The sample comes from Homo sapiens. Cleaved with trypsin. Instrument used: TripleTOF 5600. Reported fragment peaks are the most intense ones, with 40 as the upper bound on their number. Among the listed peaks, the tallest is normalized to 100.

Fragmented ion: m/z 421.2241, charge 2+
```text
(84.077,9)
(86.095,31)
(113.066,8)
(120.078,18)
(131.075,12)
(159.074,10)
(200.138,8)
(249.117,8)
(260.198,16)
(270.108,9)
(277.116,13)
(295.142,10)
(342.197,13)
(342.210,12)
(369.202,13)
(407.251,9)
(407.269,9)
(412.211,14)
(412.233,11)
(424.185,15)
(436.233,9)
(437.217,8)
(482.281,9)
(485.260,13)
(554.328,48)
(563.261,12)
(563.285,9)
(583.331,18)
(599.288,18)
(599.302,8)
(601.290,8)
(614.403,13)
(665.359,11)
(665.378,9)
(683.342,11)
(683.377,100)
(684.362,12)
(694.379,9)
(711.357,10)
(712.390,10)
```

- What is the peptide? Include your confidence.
  GTEFFLK - 90%

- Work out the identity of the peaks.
  260.198 is y2+, 407.269 is y3+, 554.328 is y4+, 683.377 is y5+, 342.197 is y5++, 159.074 is b2+, 665.359 is y5-H2O+, 270.108 is b3-H2O+, 277.116 is int(EF), 295.142 is int(FF), 424.185 is int(EFF), 86.095 is imm L/I, 120.078 is imm F